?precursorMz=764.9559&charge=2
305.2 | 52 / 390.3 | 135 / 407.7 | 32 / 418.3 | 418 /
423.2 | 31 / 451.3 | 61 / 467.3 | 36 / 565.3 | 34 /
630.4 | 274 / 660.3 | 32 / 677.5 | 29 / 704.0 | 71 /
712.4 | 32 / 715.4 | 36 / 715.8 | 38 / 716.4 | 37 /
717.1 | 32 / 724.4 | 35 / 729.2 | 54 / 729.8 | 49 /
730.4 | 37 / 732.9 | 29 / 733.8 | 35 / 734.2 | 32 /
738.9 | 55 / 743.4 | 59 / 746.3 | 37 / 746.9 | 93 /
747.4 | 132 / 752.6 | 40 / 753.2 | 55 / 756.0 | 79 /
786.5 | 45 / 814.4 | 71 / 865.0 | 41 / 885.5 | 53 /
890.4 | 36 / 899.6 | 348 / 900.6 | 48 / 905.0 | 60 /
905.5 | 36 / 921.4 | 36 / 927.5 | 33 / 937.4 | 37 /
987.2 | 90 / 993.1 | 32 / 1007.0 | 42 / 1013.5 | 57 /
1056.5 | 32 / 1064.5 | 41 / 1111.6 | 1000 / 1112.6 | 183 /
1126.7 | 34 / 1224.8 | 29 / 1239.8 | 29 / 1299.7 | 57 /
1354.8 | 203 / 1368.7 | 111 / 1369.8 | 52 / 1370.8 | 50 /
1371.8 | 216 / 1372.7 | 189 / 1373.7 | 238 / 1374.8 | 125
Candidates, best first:
1. (tmtpro)-LPDLAAQLLDR: 0.99
Modified residues: a TMTpro tag on the N-terminus; Elemental formula: C62[13C]7H118N16[15N]2O20; Monoisotopic mass: 1527.8945 Da; Error: +1.8 ppm; Explained intensity: 51%; Bonds covered: 9 of 10; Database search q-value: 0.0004; Protein: Glucosamine-6-phosphate deaminase [isomerizing], alternative (KY5_5364, A0A291QFK2); Position in protein: 192-202; Taxon: Streptomyces formicae; Residues whose order the peaks leave open: P2-D3
Fragment matches:
1111.6  y10
418.3  b1
899.6  y8
630.4  b3
1354.8  b10
1112.6  y10 isotope
390.3  a1
756.0  precursor-H2O 2+
814.4  b5
743.4  b4
1013.5  b7
885.5  b6
900.6  y8 isotope
1126.7  b8
1239.8  b9

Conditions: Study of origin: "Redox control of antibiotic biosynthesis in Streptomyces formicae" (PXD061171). The analysed material came from Streptomyces formicae. The sample: material: whole-cell biomass; medium: SFM agar; time: 5 days growth. Protein cleavage by trypsin. Fragment spectra were generated by CID and measured on Orbitrap Eclipse. Low-resolution MS/MS; allow 0.5 m/z on fragment masses.